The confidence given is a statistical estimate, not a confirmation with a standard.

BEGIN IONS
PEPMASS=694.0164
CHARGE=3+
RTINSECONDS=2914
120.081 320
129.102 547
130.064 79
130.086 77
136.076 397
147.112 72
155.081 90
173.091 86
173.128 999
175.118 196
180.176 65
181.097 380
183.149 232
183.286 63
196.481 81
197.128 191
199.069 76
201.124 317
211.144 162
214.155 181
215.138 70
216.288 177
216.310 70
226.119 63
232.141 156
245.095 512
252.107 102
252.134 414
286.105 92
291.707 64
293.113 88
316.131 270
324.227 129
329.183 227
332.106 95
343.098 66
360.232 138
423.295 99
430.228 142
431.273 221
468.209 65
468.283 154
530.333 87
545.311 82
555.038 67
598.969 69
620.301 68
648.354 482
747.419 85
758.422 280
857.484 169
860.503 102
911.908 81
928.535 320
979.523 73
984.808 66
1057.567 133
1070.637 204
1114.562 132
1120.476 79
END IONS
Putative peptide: SIQLSDTDYEAVNNVAKGR
ID confidence: 0.99
Mods: none; Formula: C87H142N26O33; Monoisotopic mass: 2079.0233 Da; Intensity explained: 35%; Bond coverage: 11 of 18; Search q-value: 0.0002; Neutral mass: 2079.027 Da; Order taken from the database: S1-I2, L4-Y9
Ion assignments:
136.08	immonium Y
173.13	a2
175.12	y1
201.12	b2
232.14	y2
329.18	b3
332.11	internal DTD
360.23	y3
431.27	y4
530.33	y5
758.42	y7
857.48	y8
928.54	y9
1057.57	y10

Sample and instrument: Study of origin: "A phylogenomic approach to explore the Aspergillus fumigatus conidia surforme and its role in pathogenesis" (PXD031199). Sample conditions: material: conidial surface peptides (trypsin shaving); medium: potato dextrose agar. Digestion of the proteins employed trypsin. Instrument | Q Exactive HF.